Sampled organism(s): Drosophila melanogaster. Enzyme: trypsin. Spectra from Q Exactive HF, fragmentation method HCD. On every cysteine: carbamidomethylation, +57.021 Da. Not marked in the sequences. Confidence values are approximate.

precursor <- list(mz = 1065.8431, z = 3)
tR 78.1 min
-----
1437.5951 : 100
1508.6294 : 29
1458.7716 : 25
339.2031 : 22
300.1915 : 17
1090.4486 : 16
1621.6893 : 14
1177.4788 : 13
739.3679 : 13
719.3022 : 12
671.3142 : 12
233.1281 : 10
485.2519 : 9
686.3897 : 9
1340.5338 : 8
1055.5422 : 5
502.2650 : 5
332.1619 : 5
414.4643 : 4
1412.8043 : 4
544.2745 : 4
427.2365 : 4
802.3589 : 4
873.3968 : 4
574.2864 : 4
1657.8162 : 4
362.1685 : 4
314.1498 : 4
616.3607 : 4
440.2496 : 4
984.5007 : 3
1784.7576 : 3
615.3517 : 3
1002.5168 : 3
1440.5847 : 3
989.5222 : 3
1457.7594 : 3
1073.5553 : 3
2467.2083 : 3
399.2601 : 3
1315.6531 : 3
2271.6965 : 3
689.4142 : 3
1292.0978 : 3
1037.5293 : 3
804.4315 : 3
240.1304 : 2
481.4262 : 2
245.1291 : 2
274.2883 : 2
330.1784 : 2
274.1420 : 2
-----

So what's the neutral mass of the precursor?
From (m/z − 1.00728) × 3 we get 3194.507 Da.

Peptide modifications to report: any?
None.

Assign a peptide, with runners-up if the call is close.
* SVIVSATASDAAPLQYLAPYSGCAMGEYFR | 0.99

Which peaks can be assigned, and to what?
ion	m/z
b(3)	300.1915
int APY	332.1619
int PLQ	339.2031
b(4)	399.2601
y(3)	485.2519
int PLQY	502.2650
int PLQYL	615.3517
y(5)	671.3142
int PLQYLA	686.3897
y(12)++	719.3022
y(6)	802.3589
y(7)	873.3968
b(11)-H2O	984.5007
b(11)	1002.5168
b(12)-H2O	1055.5422
b(12)	1073.5553
y(9)	1090.4486
y(10)	1177.4788
y(11)	1340.5338
y(12)	1437.5951
y(13)	1508.6294
y(14)	1621.6893
y(15)	1784.7576

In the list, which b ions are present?
b3, b4, b11 and b12.